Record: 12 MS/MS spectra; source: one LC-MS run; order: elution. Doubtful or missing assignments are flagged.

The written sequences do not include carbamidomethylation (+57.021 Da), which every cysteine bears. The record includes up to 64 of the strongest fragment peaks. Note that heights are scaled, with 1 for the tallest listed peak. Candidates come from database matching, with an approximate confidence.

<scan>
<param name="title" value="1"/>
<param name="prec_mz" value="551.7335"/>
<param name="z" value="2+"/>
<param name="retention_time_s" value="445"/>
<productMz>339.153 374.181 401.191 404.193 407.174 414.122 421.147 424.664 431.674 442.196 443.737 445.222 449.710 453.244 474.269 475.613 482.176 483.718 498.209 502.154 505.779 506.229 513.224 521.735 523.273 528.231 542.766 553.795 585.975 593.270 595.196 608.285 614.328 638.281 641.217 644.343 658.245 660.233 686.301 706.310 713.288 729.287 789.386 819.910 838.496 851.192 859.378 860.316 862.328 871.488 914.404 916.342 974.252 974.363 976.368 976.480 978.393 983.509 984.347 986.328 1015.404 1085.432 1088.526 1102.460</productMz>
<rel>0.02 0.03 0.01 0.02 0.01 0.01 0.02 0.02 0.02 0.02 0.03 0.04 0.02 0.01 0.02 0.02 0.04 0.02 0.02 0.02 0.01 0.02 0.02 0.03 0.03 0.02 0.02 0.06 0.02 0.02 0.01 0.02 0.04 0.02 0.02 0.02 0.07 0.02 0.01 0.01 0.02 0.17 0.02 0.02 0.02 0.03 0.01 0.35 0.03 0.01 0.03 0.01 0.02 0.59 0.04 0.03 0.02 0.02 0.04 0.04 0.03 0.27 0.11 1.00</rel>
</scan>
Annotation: 1102.460 (precursor), 974.363 (y7), 860.316 (y6), 729.287 (y5), 658.245 (y4), 445.222 (b4), 374.181 (b3), 641.217 (y4-NH3), 498.209 (y3)
Proposed sequence: KNMACYCR
Confidence: almost certain
Monoisotopic mass: 1101.4518 Da; Error: +0.6 ppm; Share of listed intensity explained: 60%; Cleavages seen: 5 of 7; Organism: Homo sapiens

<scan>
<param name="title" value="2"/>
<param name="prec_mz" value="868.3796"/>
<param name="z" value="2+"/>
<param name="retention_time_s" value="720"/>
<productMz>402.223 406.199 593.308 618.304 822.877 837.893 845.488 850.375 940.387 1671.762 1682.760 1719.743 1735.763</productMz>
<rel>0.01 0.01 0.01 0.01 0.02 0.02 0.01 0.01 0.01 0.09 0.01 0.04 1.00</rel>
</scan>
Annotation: 1735.763 (precursor), 406.199 (y4), 940.387 (b8)
Proposed sequence: AYSDM[Oxidation]REANYIGSDK
Confidence: about even

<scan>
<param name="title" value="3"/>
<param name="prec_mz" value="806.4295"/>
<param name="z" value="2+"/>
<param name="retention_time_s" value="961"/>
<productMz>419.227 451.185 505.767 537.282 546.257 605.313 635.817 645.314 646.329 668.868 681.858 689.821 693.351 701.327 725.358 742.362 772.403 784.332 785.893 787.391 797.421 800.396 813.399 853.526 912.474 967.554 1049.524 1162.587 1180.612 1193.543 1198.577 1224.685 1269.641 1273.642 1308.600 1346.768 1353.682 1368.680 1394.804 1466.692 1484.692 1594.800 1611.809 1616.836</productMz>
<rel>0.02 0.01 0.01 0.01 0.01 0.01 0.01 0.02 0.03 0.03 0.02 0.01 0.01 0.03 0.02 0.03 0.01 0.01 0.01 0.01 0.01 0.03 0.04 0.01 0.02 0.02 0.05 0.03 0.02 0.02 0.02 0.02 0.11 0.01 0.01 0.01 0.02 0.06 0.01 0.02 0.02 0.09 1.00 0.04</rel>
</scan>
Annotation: 1269.641 (b11), 1368.680 (b12), 1224.685 (y11), 967.554 (y9), 1198.577 (b10), 645.314 (b5), 797.421 (precursor-H2O++), 853.526 (y8)
Proposed sequence: CVQKENPLTQAVPK
Confidence: highly likely
Monoisotopic mass: 1610.8450 Da; Error: -0.4 ppm; Share of listed intensity explained: 13%; Cleavages seen: 6 of 13; Organism: Homo sapiens
Probable second peptide in the scan: YSAELHVAHWNSAK/2 at m/z 806.90, with 419.227 (y4), 701.327 (b6), 742.362 (y6), 800.396 (b7), 813.399 (y7), 1049.524 (y9), 1308.600 (b11)

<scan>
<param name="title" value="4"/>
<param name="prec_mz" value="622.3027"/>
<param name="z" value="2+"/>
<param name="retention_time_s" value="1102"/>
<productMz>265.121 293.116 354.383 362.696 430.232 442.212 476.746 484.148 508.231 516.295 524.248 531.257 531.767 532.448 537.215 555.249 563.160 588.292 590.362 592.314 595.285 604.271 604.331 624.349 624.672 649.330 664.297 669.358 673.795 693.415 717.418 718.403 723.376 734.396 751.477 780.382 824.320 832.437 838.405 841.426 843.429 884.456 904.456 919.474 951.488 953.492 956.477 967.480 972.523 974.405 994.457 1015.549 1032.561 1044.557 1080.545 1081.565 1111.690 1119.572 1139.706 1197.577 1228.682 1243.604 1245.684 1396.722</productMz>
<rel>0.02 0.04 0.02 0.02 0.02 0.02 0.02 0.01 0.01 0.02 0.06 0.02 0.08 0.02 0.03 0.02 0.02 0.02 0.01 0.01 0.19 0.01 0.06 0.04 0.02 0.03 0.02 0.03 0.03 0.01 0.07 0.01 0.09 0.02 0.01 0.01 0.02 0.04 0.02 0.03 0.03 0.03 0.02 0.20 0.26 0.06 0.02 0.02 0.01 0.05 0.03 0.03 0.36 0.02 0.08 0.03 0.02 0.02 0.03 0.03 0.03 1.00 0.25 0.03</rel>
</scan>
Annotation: 1243.604 (precursor), 951.488 (y8), 595.285 (y5), 723.376 (y6), 1080.545 (y9), 531.767 (y9-H2O++), 524.248 (y4), 293.116 (b2), 649.330 (b5), 265.121 (a2), 838.405 (y7)
Proposed sequence: YELDKAFSDR
Confidence: almost certain
Monoisotopic mass: 1242.5881 Da; Error: +2.2 ppm; Share of listed intensity explained: 48%; Cleavages seen: 6 of 9; Organism: Homo sapiens

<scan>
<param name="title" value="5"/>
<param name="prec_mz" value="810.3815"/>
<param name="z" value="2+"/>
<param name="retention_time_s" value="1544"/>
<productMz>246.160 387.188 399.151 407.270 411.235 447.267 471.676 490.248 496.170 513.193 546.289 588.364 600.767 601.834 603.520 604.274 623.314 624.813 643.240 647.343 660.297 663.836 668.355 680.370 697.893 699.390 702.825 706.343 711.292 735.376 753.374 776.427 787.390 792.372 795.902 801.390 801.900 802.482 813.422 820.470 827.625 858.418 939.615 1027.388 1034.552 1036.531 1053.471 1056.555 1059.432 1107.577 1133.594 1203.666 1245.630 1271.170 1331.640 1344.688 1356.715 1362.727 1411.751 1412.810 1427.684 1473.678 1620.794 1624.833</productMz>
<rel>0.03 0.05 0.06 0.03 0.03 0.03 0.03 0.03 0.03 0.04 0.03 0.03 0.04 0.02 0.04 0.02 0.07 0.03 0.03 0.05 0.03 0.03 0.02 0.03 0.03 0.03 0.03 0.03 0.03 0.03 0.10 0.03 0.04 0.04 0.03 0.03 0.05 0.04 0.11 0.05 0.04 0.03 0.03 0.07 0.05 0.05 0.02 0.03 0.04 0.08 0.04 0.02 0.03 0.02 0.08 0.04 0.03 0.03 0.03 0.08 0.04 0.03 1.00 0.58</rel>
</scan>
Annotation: 753.374 (y5), 1107.577 (y8), 513.193 (b5), 1473.678 (b12), 407.270 (y3), 496.170 (b5-NH3), 801.390 (precursor-H2O++), 1053.471 (b9)
Proposed sequence: NPDADEKPWCFIK
Confidence: highly likely
Monoisotopic mass: 1618.7450 Da; Error: +2.1 ppm; Share of listed intensity explained: 9%; Cleavages seen: 5 of 12; Organism: Homo sapiens

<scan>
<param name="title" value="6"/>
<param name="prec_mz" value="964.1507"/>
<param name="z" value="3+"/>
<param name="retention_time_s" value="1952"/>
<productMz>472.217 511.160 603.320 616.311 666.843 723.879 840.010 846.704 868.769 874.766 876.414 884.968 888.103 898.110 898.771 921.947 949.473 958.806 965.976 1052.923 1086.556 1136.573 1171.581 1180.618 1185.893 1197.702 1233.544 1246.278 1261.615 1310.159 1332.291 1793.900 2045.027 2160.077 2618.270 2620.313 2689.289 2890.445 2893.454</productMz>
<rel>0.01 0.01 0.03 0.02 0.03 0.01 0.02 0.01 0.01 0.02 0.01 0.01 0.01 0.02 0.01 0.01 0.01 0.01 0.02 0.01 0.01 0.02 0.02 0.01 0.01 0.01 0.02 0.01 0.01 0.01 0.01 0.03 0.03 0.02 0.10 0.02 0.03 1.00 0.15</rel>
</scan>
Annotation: 2890.445 (precursor), 603.320 (b6), 2045.027 (y17), 2160.077 (y18), 1171.581 (y20-NH3++), 1261.615 (y21++), 1310.159 (y22++)
Proposed sequence: SLAPYAQDTQEKLNHQLEGLTFQMK
Confidence: about even

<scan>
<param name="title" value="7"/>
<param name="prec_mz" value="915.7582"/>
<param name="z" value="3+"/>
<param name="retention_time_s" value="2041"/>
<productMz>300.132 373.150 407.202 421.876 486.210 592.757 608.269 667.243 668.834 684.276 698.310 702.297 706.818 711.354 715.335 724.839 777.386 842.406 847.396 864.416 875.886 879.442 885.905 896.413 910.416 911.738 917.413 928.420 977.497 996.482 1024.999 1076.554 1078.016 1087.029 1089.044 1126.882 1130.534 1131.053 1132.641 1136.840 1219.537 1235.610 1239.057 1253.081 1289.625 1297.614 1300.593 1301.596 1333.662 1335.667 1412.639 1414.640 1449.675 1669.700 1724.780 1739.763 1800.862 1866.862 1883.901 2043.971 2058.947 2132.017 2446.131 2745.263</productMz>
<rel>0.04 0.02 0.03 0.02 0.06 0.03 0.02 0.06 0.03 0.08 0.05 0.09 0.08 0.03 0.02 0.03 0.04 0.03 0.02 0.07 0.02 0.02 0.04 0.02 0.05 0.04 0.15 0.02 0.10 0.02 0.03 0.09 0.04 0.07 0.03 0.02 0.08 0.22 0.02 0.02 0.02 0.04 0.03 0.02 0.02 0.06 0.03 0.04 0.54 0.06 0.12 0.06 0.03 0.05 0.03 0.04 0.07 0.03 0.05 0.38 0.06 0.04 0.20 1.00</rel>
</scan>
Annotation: 2745.263 (precursor), 1333.662 (y11), 2043.971 (y17), 2446.131 (y20), 1412.639 (b12), 977.497 (y8), 1076.554 (y9), 702.297 (b6), 684.276 (b6-H2O), 706.818 (b12++), 1130.534 (y19++), 864.416 (y7), 1087.029 (y18++), 1297.614 (b11), 486.210 (b4), 698.310 (b12-NH3++), 1669.700 (b14), 300.132 (b3), 777.386 (y6), 1078.016 (y18-H2O++), 407.202 (y3), 592.757 (b10++), 724.839 (y12++), 711.354 (internal PPKCLD), 847.396 (y7-NH3), 875.886 (b15-H2O++)
Proposed sequence: NGQWSEPPKCLDPCVISQEIMEK
Confidence: almost certain
Monoisotopic mass: 2744.2608 Da; Error: -2.9 ppm; Share of listed intensity explained: 68%; Cleavages seen: 12 of 22; Organism: Homo sapiens

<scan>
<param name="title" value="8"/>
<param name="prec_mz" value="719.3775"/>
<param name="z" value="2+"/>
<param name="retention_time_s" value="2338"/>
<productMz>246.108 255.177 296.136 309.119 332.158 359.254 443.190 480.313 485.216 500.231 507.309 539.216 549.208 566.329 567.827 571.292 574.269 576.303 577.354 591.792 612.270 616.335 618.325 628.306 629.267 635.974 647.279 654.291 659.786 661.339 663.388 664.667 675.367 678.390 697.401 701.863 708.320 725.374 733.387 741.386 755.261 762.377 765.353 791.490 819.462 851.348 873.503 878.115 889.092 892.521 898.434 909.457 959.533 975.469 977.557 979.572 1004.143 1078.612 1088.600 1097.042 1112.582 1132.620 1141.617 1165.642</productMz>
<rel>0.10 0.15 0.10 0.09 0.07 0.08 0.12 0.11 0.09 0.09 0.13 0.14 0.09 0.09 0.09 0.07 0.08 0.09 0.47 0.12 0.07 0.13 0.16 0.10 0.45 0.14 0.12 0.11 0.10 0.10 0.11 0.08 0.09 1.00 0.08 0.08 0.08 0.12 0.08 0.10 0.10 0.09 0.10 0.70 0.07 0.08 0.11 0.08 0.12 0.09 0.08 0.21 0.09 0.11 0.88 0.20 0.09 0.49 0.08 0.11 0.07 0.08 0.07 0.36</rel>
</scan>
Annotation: 678.390 (y6), 977.557 (y8), 791.490 (y7), 1078.612 (y9), 577.354 (y5), 629.267 (b7-H2O), 1165.642 (y10), 443.190 (b6-H2O), 647.279 (b7), 246.108 (internal SAS), 959.533 (y8-H2O)
Proposed sequence: GGSASTWLTAFALR
Confidence: highly likely
Monoisotopic mass: 1436.7412 Da; Error: -0.5 ppm; Share of listed intensity explained: 47%; Cleavages seen: 6 of 13; Organism: Homo sapiens

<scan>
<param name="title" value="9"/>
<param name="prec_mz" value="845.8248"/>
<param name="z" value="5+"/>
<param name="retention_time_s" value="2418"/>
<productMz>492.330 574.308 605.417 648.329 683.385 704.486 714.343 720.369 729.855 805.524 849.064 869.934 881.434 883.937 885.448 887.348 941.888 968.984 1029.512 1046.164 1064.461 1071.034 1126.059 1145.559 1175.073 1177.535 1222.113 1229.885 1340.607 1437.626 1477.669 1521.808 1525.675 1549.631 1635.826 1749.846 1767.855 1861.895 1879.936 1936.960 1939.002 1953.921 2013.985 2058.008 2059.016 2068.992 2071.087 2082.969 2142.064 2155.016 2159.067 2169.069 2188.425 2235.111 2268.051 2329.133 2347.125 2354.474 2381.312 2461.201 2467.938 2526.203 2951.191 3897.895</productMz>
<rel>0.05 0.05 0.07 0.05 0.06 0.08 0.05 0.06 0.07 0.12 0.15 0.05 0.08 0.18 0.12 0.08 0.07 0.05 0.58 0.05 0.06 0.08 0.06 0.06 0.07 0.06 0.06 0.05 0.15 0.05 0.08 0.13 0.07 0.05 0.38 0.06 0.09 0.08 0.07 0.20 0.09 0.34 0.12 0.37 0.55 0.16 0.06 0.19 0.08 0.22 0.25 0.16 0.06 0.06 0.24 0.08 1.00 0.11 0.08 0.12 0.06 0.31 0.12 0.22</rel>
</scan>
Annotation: 2347.125 (y20), 1029.512 (y17++), 2059.016 (y17 isotope), 2058.008 (y17), 2159.067 (y18), 1340.607 (y10), 805.524 (b7), 1861.895 (b17-NH3), 1477.669 (y11), 704.486 (b6), 2329.133 (y20-H2O), 2142.064 (y18-NH3), 1071.034 (y18-H2O++), 605.417 (b5), 1175.073 (b22-NH3++), 1222.113 (y21-NH3++), 1177.535 (y9), 1064.461 (y8), 720.369 (y18+++), 1145.559 (y19++), 492.330 (b4)
Proposed sequence: LKHLIVTPSGCGEQNMIGMTPTVIAVHYLDETEQWEK
Confidence: highly likely
Monoisotopic mass: 4224.0694 Da; Error: +4.3 ppm; Share of listed intensity explained: 44%; Cleavages seen: 12 of 36; Organism: Homo sapiens

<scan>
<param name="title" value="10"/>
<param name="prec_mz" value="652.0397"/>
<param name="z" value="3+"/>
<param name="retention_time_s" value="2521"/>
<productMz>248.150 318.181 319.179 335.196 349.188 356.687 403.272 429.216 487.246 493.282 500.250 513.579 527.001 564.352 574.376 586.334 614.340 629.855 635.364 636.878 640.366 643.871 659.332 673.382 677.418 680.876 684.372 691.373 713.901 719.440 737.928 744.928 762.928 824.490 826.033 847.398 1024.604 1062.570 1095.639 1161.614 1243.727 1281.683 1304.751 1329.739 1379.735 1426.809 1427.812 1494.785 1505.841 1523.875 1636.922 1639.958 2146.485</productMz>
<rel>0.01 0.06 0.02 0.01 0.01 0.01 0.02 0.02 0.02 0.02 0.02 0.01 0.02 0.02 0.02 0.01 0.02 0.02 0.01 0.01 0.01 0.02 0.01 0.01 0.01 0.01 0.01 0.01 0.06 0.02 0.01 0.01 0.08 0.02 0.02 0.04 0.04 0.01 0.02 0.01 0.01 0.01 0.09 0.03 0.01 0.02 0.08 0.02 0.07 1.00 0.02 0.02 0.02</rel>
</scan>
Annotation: 1505.841 (y14-H2O), 318.181 (b3), 713.901 (y13++), 1024.604 (y9), 1329.739 (y12), 1426.809 (y13), 824.490 (y7), 429.216 (internal PPSF), 1095.639 (y10), 500.250 (internal PPSFA), 1636.922 (y15), 335.196 (y3), 677.418 (y6)
Proposed sequence: VFAIPPSFASIFLTKSTK
Confidence: almost certain
Monoisotopic mass: 1953.0975 Da; Error: -0.1 ppm; Share of listed intensity explained: 18%; Cleavages seen: 8 of 17

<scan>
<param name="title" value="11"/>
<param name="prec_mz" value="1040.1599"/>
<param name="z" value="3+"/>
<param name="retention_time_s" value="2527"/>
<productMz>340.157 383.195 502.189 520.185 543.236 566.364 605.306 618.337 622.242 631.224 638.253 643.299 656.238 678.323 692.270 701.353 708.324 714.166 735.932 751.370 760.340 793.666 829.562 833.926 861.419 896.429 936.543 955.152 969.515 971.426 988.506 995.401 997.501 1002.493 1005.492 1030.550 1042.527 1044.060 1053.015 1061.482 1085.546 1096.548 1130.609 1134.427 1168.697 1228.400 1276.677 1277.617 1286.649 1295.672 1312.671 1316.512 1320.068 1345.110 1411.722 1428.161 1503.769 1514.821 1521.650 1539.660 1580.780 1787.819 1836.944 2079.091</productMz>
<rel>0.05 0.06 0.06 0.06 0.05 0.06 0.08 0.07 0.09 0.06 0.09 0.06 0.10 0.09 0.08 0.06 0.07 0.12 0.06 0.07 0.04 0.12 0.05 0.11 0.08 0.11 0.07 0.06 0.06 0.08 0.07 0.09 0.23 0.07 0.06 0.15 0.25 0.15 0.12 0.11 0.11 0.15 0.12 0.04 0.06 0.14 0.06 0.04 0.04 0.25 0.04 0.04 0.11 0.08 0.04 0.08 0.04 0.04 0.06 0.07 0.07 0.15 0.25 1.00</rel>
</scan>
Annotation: 1096.548 (y10), 896.429 (y8), 692.270 (b6), 1539.660 (b13), 520.185 (b4), 1521.650 (b13-H2O), 1277.617 (y12-H2O)
Proposed sequence: EMMQTAM[Oxidation]QNTMLINGIAQVTFDSETAVK
Confidence: about even
Lower-ranked matches: EMMQTAMQNTM[Oxidation]LINGIAQVTFDSETAVK (about even)
Organism: Homo sapiens

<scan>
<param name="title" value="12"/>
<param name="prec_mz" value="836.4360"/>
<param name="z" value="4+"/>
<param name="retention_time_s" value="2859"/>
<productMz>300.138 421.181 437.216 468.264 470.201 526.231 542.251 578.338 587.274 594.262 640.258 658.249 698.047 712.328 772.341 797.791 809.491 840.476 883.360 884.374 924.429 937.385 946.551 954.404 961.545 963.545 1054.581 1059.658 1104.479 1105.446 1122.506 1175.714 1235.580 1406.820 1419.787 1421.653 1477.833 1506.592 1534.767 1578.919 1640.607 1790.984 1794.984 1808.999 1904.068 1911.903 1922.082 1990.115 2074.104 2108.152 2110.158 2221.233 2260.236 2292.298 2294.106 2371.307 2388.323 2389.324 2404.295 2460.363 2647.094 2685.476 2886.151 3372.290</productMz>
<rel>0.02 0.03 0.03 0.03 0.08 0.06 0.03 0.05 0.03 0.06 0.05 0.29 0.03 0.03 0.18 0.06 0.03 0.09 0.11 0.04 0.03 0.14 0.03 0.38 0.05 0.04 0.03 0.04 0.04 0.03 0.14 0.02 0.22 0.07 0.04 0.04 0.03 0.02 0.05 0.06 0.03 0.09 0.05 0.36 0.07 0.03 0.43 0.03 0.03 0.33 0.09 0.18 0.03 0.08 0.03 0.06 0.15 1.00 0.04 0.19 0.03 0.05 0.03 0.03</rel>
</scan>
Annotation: 2389.324 (y21), 1922.082 (y17), 954.404 (b9), 1808.999 (y16), 2108.152 (y18), 658.249 (b6), 1235.580 (b12), 2460.363 (y22), 2221.233 (y19), 1122.506 (b11), 937.385 (b9-NH3), 883.360 (b8), 1790.984 (y16-H2O), 840.476 (y15++), 2292.298 (y20), 1406.820 (y12), 1904.068 (y17-H2O), 1578.919 (y14), 2371.307 (y21-H2O), 2685.476 (y24), 961.545 (y17++), 578.338 (y10-NH3++), 1421.653 (b13), 1104.479 (b11-H2O), 468.264 (internal PALW), 1477.833 (y13), 1054.581 (y18++), 437.216 (internal LHEG), 809.491 (y7), 946.551 (y8), 1105.446 (b11-NH3)
Proposed sequence: NPSDPM[Oxidation]PQAPALWIETTAYALLHLLLHEGK
Confidence: highly likely
Monoisotopic mass: 3341.7118 Da; Error: +0.9 ppm; Share of listed intensity explained: 76%; Cleavages seen: 14 of 29

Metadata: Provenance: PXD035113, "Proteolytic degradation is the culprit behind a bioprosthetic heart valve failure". The biological source of the sample is Homo sapiens. The study asks which factors drive structural valve deterioration of bioprosthetic heart valves fixed with ethylene glycol diglycidyl ether (EGDE) instead of glutaraldehyde. Proteomes of EGDE-treated bioprosthetic valves explanted because of structural valve deterioration were compared with native aortic valves excised for calcific aortic valve disease. The protein sample was treated with trypsin for digestion. MS/MS acquired on maXis.